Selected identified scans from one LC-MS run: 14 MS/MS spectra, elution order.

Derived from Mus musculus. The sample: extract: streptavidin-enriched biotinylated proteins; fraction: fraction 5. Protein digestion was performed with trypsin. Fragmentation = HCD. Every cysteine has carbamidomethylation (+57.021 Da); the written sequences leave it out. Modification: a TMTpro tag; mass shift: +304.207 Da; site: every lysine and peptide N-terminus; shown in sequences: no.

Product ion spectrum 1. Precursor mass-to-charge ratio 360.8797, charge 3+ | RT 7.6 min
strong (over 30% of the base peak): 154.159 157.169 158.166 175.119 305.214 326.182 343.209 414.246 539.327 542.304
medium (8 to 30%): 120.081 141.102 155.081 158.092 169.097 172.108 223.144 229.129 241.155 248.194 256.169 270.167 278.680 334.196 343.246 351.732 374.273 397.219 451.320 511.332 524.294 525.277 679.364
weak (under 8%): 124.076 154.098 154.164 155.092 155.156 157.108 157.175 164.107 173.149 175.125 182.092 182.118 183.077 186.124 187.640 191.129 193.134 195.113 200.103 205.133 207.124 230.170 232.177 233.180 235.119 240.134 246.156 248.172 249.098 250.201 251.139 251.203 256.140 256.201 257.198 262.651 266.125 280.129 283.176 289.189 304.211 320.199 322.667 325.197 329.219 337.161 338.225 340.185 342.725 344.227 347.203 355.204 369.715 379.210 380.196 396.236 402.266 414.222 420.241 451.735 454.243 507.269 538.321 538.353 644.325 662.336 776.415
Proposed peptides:
1. PHQAPAR (99%)
Molecular formula: C41[13C]7H78N14[15N]2O12 | Monoisotopic mass: 1079.6161 Da | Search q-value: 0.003 | Source protein: Eukaryotic translation initiation factor 3 subunit H (Eif3h, Q91WK2) | Residues: 307-313 | Neutral mass: 1079.617 Da | Stretches of unproven order: none
Marked peaks:
- y1, 175.12
- y2, 246.16
- y3, 343.21
- y3++, 172.11
- y4, 414.25
- y5, 542.30
- y6, 679.36
- y6++, 340.19
- b1, 402.27
- b2, 539.33
- b2++, 270.17
- b3++, 334.20
- b4++, 369.72
- y1-H2O, 157.11
- y1-NH3, 158.09
- y2-NH3, 229.13
- y3-H2O, 325.20
- y3-NH3, 326.18
- y4-H2O, 396.24
- y4-NH3, 397.22
- y5-NH3, 525.28
- y6-NH3, 662.34
- a1, 374.27
- a2, 511.33
- precursor-NH3+++, 355.20
- int AP-CO, 141.10
- int AP, 169.10
- int QA, 200.10
- int APA, 240.13
- int HQ, 266.13
- int HQA, 337.16
- cleaved tag, 305.21

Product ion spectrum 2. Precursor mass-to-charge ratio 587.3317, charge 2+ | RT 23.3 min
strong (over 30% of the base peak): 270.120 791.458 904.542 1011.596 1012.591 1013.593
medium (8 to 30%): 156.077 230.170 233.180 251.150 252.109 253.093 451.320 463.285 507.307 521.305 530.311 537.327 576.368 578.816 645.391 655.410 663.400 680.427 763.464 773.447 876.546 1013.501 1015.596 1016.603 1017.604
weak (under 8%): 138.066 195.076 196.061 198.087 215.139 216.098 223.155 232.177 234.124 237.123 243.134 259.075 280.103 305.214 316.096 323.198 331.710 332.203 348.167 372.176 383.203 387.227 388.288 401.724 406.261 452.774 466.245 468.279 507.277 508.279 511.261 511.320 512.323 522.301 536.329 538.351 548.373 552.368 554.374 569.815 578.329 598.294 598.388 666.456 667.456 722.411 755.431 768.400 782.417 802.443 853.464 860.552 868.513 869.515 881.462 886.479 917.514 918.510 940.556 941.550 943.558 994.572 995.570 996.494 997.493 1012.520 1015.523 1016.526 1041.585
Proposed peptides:
1. TGLSQLHN (99%)
Molecular formula: C44[13C]7H85N13[15N]2O16 | Monoisotopic mass: 1172.6474 Da | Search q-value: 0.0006 | Source protein: Exocyst complex component 3 (Exoc3, Q6KAR6) | Residues: 70-77 | Neutral mass: 1172.649 Da | Stretches of unproven order: none
Marked peaks:
- y2, 270.12
- y3, 383.20
- y4, 511.26
- y5, 598.29
- y7, 768.40
- b1, 406.26
- b2, 463.29
- b3, 576.37
- b4, 663.40
- b5, 791.46
- b6, 904.54
- b7++, 521.31
- y2-H2O, 252.11
- y2-NH3, 253.09
- b4-H2O, 645.39
- b5-H2O, 773.45
- a3, 548.37
- a5, 763.46
- a6, 876.55
- precursor-H2O++, 578.33
- precursor-NH3++, 578.82
- int SQ-H2O, 198.09
- int SQ, 216.10
- int LH-CO, 223.16
- int LH, 251.15
- cleaved tag, 305.21

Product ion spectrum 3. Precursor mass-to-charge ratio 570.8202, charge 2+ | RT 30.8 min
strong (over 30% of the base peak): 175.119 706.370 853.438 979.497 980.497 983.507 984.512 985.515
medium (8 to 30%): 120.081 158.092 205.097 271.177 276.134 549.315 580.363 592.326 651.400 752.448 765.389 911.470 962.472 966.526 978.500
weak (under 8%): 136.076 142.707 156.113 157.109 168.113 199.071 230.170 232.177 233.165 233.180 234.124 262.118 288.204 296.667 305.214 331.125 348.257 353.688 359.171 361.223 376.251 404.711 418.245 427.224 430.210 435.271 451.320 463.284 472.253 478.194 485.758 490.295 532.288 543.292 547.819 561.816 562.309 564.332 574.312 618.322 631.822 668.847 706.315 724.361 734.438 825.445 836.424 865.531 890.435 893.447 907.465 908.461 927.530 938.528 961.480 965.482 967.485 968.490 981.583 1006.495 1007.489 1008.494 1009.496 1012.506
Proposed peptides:
1. ASENFLR (99%)
Molecular formula: C44[13C]7H82N12[15N]2O15 | Monoisotopic mass: 1139.6260 Da | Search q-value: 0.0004 | Source protein: Neuronal membrane glycoprotein M6-a (Gpm6a, P35802) | Residues: 194-200 | Neutral mass: 1139.626 Da | Stretches of unproven order: none
Marked peaks:
- y1, 175.12
- y2, 288.20
- y3, 435.27
- y4, 549.32
- y6, 765.39
- b1, 376.25
- b2, 463.28
- b3, 592.33
- b4, 706.37
- b5, 853.44
- b6, 966.53
- y1-H2O, 157.11
- y1-NH3, 158.09
- y2-NH3, 271.18
- y3-NH3, 418.25
- y4-NH3, 532.29
- b3-H2O, 574.31
- a1, 348.26
- a3, 564.33
- a5, 825.45
- a6, 938.53
- precursor-H2O++, 561.82
- precursor-NH3++, 562.31
- int SEN, 331.13
- int SENF, 478.19
- imm. F, 120.08
- cleaved tag, 305.21

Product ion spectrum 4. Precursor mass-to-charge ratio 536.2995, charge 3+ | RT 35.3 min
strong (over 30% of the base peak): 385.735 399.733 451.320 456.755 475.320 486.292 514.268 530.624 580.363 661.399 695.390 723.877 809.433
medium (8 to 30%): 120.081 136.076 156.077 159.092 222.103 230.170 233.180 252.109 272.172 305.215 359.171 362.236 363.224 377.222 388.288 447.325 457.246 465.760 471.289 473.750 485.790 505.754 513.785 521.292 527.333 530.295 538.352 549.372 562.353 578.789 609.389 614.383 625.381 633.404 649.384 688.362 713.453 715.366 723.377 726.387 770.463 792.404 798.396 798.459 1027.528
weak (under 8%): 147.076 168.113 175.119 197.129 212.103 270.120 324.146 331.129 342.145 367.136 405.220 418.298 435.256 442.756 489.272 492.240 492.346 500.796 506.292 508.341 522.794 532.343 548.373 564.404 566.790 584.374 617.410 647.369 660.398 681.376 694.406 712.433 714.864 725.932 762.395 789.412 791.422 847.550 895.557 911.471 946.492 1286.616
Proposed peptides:
1. GIWHNN(deam)EK (95%)
Molecular formula: C60[13C]14H113N15[15N]4O20 | Monoisotopic mass: 1605.8760 Da | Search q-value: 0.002 | Source protein: Creatine kinase U-type, mitochondrial (Ckmt1, P30275) | Residues: 250-257 | Neutral mass: 1605.877 Da | Stretches of unproven order: none
Marked peaks:
- y1, 451.32
- y2, 580.36
- y3, 695.39
- y4, 809.43
- y4++, 405.22
- y5, 946.49
- y5++, 473.75
- y6++, 566.79
- b1, 362.24
- b2, 475.32
- b3, 661.40
- b4, 798.46
- b4++, 399.73
- b5++, 456.76
- b6, 1027.53
- b6++, 514.27
- b7++, 578.79
- y2-H2O, 562.35
- y4-H2O, 791.42
- y4-NH3, 792.40
- b6-NH3++, 505.75
- a2, 447.33
- a3, 633.40
- a4, 770.46
- precursor-H2O+++, 530.30
- precursor-NH3+++, 530.62
- int HN, 252.11
- int WH, 324.15
- int HNN(deam), 367.14
- imm. W, 159.09
- cleaved tag, 305.22

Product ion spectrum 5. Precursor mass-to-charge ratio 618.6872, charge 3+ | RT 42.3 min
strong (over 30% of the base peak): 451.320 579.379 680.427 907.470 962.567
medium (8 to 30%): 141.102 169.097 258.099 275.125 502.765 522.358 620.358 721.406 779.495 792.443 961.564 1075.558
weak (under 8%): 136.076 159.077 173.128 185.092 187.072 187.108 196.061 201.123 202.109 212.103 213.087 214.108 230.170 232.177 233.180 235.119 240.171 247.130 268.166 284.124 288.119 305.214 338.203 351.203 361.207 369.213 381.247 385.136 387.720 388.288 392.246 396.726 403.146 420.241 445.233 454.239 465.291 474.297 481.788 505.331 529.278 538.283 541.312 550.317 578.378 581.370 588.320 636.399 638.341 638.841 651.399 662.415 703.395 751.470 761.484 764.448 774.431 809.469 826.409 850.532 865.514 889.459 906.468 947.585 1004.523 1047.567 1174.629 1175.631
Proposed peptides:
1. SLDTADPAVTGAK (99%)
Molecular formula: C68[13C]14H138N16[15N]4O27 | Monoisotopic mass: 1853.0391 Da | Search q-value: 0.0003 | Source protein: Ras-related protein Rab-3A (Rab3a, P63011) | Residues: 190-202 | Neutral mass: 1853.040 Da | Stretches of unproven order: none
Marked peaks:
- y1, 451.32
- y2, 522.36
- y3, 579.38
- y4, 680.43
- y5, 779.50
- y6, 850.53
- y7, 947.59
- y7++, 474.30
- b1, 392.25
- b2, 505.33
- b3, 620.36
- b4, 721.41
- b5, 792.44
- b6, 907.47
- b7, 1004.52
- b8, 1075.56
- b9, 1174.63
- y4-H2O, 662.42
- y5-H2O, 761.48
- y5-H2O++, 381.25
- y7-H2O++, 465.29
- b4-H2O, 703.40
- b5-H2O, 774.43
- b6-H2O, 889.46
- a5, 764.45
- a8, 1047.57
- int PA-CO, 141.10
- int TG, 159.08
- int PA, 169.10
- int VT-CO, 173.13
- int DP-CO, 185.09
- int AD, 187.07
- int VT, 201.12
- int DP, 213.09
- int PAV, 268.17
- int ADP, 284.12
- int DTA, 288.12
- int PAVT, 369.21
- int DTAD, 403.15
- cleaved tag, 305.21
- b9 iso1, 1175.63

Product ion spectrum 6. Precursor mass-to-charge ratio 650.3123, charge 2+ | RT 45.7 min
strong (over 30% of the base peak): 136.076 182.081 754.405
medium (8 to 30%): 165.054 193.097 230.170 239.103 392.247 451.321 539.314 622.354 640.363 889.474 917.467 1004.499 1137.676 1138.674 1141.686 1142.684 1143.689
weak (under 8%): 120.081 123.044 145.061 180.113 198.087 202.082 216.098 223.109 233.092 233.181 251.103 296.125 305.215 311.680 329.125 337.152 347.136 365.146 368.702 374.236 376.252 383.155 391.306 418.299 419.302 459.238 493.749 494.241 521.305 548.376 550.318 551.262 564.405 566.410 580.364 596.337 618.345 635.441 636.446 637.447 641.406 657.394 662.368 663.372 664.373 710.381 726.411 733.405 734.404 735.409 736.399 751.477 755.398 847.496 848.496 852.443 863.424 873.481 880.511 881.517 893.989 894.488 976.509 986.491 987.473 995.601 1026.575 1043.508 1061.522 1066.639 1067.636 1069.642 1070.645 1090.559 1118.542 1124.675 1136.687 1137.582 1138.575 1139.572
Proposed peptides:
1. SFTNYSGGY (99%)
Molecular formula: C53[13C]7H83N11[15N]2O19 | Monoisotopic mass: 1298.6104 Da | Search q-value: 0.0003 | Source protein: Ubiquitin-protein ligase E3C (Ube3c, Q80U95) | Residues: 978-986 | Neutral mass: 1298.610 Da | Stretches of unproven order: none
Marked peaks:
- y1, 182.08
- y2, 239.10
- y3, 296.13
- y4, 383.16
- b1, 392.25
- b2, 539.31
- b3, 640.36
- b4, 754.41
- b5, 917.47
- b6, 1004.50
- b7, 1061.52
- b8, 1118.54
- y4-H2O, 365.15
- b2-H2O, 521.31
- b3-H2O, 622.35
- b4-H2O, 736.40
- b6-H2O, 986.49
- b6-NH3, 987.47
- b7-H2O, 1043.51
- a4, 726.41
- a5, 889.47
- a6, 976.51
- int SG, 145.06
- int TN-H2O, 198.09
- int SGG, 202.08
- int TN, 216.10
- int YS-CO, 223.11
- int YS-H2O, 233.09
- int YS, 251.10
- imm. F, 120.08
- imm. Y, 136.08
- cleaved tag, 305.22

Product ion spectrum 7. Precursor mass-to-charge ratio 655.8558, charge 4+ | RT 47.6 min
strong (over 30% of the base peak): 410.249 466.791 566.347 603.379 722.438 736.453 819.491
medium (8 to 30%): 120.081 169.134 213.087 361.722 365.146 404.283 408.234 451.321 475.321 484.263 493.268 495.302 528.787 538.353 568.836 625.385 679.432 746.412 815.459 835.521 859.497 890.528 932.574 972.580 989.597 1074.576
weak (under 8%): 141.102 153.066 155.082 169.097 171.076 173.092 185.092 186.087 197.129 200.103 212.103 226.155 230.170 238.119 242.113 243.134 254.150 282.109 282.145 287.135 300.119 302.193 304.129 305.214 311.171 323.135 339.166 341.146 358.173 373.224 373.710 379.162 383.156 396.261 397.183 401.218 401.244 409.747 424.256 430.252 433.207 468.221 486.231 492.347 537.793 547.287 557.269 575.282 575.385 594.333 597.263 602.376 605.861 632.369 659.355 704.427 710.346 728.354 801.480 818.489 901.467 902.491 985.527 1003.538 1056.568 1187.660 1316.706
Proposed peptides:
1. VAQPDSTALEGATGQAPPSSK (99%)
Molecular formula: C100[13C]14H188N26[15N]4O39 | Monoisotopic mass: 2619.4001 Da | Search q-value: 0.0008 | Source protein: CaM kinase-like vesicle-associated protein (Camkv, Q3UHL1) | Residues: 475-495 | Neutral mass: 2619.394 Da | Stretches of unproven order: P4-D5, G11-Q15
Marked peaks:
- y1, 451.32
- y2, 538.35
- y3, 625.39
- y4, 722.44
- y4++, 361.72
- y5, 819.49
- y5++, 410.25
- y6, 890.53
- b1, 404.28
- b2, 475.32
- b3, 603.38
- b5, 815.46
- b6, 902.49
- b7, 1003.54
- b8, 1074.58
- b9, 1187.66
- b10, 1316.71
- y4-H2O, 704.43
- y5-H2O, 801.48
- y5-H2O++, 401.24
- b7-H2O, 985.53
- b8-H2O, 1056.57
- a3, 575.39
- int AP-CO, 141.10
- int TA-H2O, 155.08
- int AP, 169.10
- int TA, 173.09
- int PS, 185.09
- int GQ, 186.09
- int AQ, 200.10
- int PD, 213.09
- int LE, 243.13
- int PDS-H2O, 282.11
- int PPS, 282.15
- int TGQ, 287.14
- int PDS, 300.12
- int QPD, 341.15
- int ATGQ, 358.17
- cleaved tag, 305.21

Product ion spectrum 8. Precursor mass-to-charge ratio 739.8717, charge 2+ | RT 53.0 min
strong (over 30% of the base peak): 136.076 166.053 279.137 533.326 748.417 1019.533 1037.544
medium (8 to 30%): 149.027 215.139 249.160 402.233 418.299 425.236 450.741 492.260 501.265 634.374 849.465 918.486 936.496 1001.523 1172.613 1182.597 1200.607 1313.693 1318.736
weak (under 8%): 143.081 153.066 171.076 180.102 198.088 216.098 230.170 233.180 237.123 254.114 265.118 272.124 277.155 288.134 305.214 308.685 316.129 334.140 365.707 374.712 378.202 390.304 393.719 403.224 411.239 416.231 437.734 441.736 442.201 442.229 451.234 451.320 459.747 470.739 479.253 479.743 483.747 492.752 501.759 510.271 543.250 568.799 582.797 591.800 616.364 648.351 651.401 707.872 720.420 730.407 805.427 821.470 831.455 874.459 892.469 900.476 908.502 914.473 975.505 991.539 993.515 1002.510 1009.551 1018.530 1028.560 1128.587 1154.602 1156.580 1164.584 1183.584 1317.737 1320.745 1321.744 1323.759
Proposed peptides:
1. LDTNTSTYLM(ox) (99%)
Molecular formula: C57[13C]7H104N12[15N]2O23S | Monoisotopic mass: 1477.7295 Da | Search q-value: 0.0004 | Source protein: Dihydropyrimidinase-related protein 5 (Dpysl5, Q9EQF6) | Residues: 302-311 | Neutral mass: 1477.729 Da | Stretches of unproven order: none
Marked peaks:
- y1, 166.05
- y2, 279.14
- y3, 442.20
- y4, 543.25
- b1, 418.30
- b2, 533.33
- b3, 634.37
- b4, 748.42
- b5, 849.47
- b6, 936.50
- b7, 1037.54
- b8, 1200.61
- b9, 1313.69
- y2-CH4SO, 215.14
- y3-CH4SO, 378.20
- y4-CH4SO, 479.25
- b3-H2O, 616.36
- b4-H2O, 730.41
- b5-H2O, 831.46
- b6-H2O, 918.49
- b7-H2O, 1019.53
- b8-H2O, 1182.60
- b8-NH3, 1183.58
- a1, 390.30
- a4, 720.42
- a5, 821.47
- a6, 908.50
- a7, 1009.55
- a8, 1172.61
- precursor-CH4SO++, 707.87
- int TN-H2O, 198.09
- int TN, 216.10
- int TY-CO, 237.12
- int YL-CO, 249.16
- int TY, 265.12
- int YL, 277.16
- imm. Y, 136.08
- cleaved tag, 305.21

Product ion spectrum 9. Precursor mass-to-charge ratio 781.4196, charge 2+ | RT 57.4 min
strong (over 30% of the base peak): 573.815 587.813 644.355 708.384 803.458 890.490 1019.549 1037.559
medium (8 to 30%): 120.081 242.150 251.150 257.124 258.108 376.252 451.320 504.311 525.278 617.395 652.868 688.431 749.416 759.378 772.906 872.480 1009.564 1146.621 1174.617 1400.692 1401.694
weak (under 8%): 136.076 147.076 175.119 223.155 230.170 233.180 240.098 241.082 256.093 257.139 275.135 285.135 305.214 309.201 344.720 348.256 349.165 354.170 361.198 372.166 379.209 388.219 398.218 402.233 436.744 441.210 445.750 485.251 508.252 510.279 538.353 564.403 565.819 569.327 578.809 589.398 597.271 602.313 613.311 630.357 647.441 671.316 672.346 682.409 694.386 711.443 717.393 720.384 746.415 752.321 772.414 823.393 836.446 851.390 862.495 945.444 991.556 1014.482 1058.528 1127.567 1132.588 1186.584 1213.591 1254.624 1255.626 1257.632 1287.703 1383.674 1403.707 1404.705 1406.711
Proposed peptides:
1. AQLADSFHLQQ (99%)
Molecular formula: C63[13C]7H109N17[15N]2O21 | Monoisotopic mass: 1560.8221 Da | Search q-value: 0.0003 | Source protein: Spectrin alpha chain, non-erythrocytic 1 (Sptan1, P16546) | Residues: 567-577 | Neutral mass: 1560.825 Da | Stretches of unproven order: none
Marked peaks:
- y1, 147.08
- y2, 275.14
- y3, 388.22
- y4, 525.28
- y5, 672.35
- y6, 759.38
- y8, 945.44
- y9, 1058.53
- y10, 1186.58
- b1, 376.25
- b2, 504.31
- b3, 617.40
- b4, 688.43
- b5, 803.46
- b6, 890.49
- b7, 1037.56
- b8, 1174.62
- b8++, 587.81
- b9, 1287.70
- b9++, 644.36
- b10++, 708.38
- y2-H2O, 257.12
- y2-NH3, 258.11
- y4-NH3, 508.25
- b6-H2O, 872.48
- b7-H2O, 1019.55
- b8-H2O++, 578.81
- a1, 348.26
- a3, 589.40
- a6, 862.50
- a7, 1009.56
- a8, 1146.62
- precursor-H2O++, 772.41
- precursor-NH3++, 772.91
- int HL-CO, 223.16
- int QL, 242.15
- int HL, 251.15
- int FH-CO, 257.14
- int FH, 285.14
- int SFH, 372.17
- int HLQ, 379.21
- int FHL, 398.22
- int SFHL, 485.25
- imm. F, 120.08
- cleaved tag, 305.21

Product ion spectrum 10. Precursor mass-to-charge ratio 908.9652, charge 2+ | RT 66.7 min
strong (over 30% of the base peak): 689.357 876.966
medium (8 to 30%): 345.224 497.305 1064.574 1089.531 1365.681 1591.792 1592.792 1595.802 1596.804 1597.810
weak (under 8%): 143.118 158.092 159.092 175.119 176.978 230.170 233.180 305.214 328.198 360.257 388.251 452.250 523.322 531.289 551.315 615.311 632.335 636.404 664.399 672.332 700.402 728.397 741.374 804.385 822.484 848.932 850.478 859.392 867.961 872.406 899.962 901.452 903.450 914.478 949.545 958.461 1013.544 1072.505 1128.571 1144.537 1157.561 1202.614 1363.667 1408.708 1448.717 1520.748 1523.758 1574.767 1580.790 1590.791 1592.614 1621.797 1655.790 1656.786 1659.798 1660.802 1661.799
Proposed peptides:
1. M(ox)YIWVDGTGEGLR (99%)
Molecular formula: C75[13C]7H126N18[15N]2O24S | Monoisotopic mass: 1815.9150 Da | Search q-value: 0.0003 | Source protein: Glutamine synthetase (Glul, P15105) | Residues: 29-41 | Neutral mass: 1815.916 Da | Stretches of unproven order: G9-E10, G11-L12
Marked peaks:
- y1, 175.12
- y3, 345.22
- y5, 531.29
- y6, 632.34
- y7, 689.36
- y8, 804.39
- y9, 903.45
- y10, 1089.53
- y11, 1202.61
- y12, 1365.68
- b1, 452.25
- b2, 615.31
- b3, 728.40
- b4, 914.48
- b5, 1013.54
- b6, 1128.57
- y1-NH3, 158.09
- y3-NH3, 328.20
- y7-NH3, 672.33
- y10-NH3, 1072.51
- b2-CH4SO, 551.32
- b3-CH4SO, 664.40
- b4-CH4SO, 850.48
- b5-CH4SO, 949.55
- b6-CH4SO, 1064.57
- b10-CH4SO, 1408.71
- a3, 700.40
- precursor-CH4SO++, 876.97
- precursor-H2O++, 899.96
- imm. W, 159.09
- cleaved tag, 305.21

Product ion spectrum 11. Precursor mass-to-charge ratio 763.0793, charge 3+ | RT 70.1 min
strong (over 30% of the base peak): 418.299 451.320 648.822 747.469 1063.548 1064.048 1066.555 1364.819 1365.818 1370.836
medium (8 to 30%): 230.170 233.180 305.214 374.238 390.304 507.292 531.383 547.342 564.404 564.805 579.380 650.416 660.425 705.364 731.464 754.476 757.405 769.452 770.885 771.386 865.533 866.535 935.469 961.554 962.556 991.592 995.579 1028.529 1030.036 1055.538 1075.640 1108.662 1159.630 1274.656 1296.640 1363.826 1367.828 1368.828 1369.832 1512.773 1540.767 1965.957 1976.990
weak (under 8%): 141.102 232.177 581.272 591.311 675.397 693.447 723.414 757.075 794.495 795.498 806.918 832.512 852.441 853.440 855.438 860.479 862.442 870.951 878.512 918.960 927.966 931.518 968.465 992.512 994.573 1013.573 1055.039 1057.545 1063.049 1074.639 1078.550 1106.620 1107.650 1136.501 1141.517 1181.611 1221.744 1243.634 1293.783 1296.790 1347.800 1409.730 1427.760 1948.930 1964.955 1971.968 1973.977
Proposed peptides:
1. LEQGQAIDDLMPAQK and a sodium ion in place of a proton (+21.982 Da), position not fixed by the fragments (90%)
Source protein: Creatine kinase B-type (Ckb, Q04447) | Residues: 367-381 | Neutral mass: 2286.216 Da
Marked peaks:
- y1, 451.32
- y2, 579.38
- y3, 650.42
- y4, 747.47
- y4++, 374.24
- y5, 878.51
- y6, 991.59
- y7, 1106.62
- y8, 1243.63
- y10, 1427.76
- y12++, 806.92
- y13++, 870.95
- y14++, 935.47
- b1, 418.30
- b2, 547.34
- b3, 675.40
- b5, 860.48
- b6, 931.52
- b8, 1181.61
- b9, 1296.64
- b10, 1409.73
- b11, 1540.77
- y13-NH3++, 862.44
- a1, 390.30
- a11, 1512.77
- precursor-H2O+++, 757.08
- precursor-NH3+++, 757.41
- cleaved tag, 305.21

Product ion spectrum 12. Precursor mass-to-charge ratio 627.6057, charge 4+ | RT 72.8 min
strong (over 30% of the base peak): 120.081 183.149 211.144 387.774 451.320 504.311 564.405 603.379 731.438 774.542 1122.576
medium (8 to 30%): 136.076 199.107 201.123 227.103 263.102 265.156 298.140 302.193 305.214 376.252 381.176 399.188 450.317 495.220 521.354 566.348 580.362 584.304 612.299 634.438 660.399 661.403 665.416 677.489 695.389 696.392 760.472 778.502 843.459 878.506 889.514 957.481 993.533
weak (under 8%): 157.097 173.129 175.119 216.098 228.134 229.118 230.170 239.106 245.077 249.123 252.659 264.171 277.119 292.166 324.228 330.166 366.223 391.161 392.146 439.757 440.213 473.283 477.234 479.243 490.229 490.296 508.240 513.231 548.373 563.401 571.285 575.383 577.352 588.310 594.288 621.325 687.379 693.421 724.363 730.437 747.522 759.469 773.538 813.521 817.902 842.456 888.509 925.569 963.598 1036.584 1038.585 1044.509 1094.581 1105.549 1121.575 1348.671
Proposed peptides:
1. AQVQFDEPEATGGVPILK (99%)
Molecular formula: C101[13C]14H185N23[15N]4O34 | Monoisotopic mass: 2506.3928 Da | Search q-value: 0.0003 | Source protein: Neural cell adhesion molecule 1 (Ncam1, P13595) | Residues: 516-533 | Neutral mass: 2506.394 Da | Stretches of unproven order: P8-E9, A10-V14
Marked peaks:
- y1, 451.32
- y2, 564.41
- y3, 677.49
- y4, 774.54
- y4++, 387.77
- y11++, 693.42
- b1, 376.25
- b2, 504.31
- b3, 603.38
- b4, 731.44
- b5, 878.51
- b6, 993.53
- b7, 1122.58
- b9, 1348.67
- b7-NH3, 1105.55
- a3, 575.38
- a7, 1094.58
- int GV, 157.10
- int PI-CO, 183.15
- int EP-CO, 199.11
- int PI, 211.14
- int TGG, 216.10
- int EP, 227.10
- int QV, 228.13
- int DE, 245.08
- int FD, 263.10
- int PEA, 298.14
- int PIL, 324.23
- int QFD, 391.16
- int FDE, 392.15
- int PEAT, 399.19
- int VQFD, 490.23
- int PEATGG, 513.23
- imm. F, 120.08
- cleaved tag, 305.21

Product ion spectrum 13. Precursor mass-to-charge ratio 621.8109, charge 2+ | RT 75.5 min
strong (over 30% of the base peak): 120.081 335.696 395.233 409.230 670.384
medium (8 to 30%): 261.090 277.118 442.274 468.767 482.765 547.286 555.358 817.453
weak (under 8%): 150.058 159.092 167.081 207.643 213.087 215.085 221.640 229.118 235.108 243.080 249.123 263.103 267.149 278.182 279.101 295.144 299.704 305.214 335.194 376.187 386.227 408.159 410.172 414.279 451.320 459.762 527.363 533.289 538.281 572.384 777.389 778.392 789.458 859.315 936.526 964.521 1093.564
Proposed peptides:
1. HLDFFEM (99%)
Molecular formula: C52[13C]7H84N10[15N]2O15S | Monoisotopic mass: 1241.6075 Da | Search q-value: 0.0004 | Neutral mass: 1241.607 Da | Stretches of unproven order: none
Marked peaks:
- y1, 150.06
- y2, 279.10
- b1, 442.27
- b2, 555.36
- b3, 670.38
- b4, 817.45
- b4++, 409.23
- b5, 964.52
- b5++, 482.77
- b6, 1093.56
- b6++, 547.29
- y2-H2O, 261.09
- y3-H2O, 408.16
- b6-H2O++, 538.28
- a1, 414.28
- a2, 527.36
- a4, 789.46
- a5, 936.53
- int LD, 229.12
- int DF-CO, 235.11
- int FE-CO, 249.12
- int DF, 263.10
- int FF-CO, 267.15
- int FE, 277.12
- int FF, 295.14
- int LDF, 376.19
- int DFF, 410.17
- imm. F, 120.08
- cleaved tag, 305.21

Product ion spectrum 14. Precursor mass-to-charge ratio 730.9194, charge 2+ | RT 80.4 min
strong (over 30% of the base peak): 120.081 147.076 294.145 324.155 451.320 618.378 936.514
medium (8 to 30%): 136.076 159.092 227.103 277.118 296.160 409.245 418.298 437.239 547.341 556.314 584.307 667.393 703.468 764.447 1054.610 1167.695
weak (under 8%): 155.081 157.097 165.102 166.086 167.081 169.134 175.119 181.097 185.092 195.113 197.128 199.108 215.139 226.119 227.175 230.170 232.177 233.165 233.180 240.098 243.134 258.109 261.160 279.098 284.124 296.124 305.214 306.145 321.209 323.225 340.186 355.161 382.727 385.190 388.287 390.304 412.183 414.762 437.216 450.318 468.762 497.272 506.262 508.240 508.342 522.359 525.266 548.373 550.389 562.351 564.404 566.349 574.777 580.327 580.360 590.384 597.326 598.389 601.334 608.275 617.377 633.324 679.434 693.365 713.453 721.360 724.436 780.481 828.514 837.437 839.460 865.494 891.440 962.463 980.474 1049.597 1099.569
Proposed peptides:
1. IEALPPELFQ (99%)
Molecular formula: C63[13C]7H110N12[15N]2O19 | Monoisotopic mass: 1459.8247 Da | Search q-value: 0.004 | Source protein: Volume-regulated anion channel subunit LRRC8A (Lrrc8a, Q80WG5) | Residues: 720-729 | Neutral mass: 1459.824 Da | Stretches of unproven order: L4-P5, P6-E7
Marked peaks:
- y1, 147.08
- y2, 294.15
- y5, 633.32
- b1, 418.30
- b2, 547.34
- b3, 618.38
- b5, 828.51
- b7, 1054.61
- b8, 1167.70
- y2-NH3, 277.12
- b4-H2O, 713.45
- a1, 390.30
- a3, 590.38
- int PPE-H2O, 306.15
- int PPE, 324.16
- int PEL, 340.19
- int LPPE, 437.24
- int PPELF, 584.31
- imm. F, 120.08
- cleaved tag, 305.21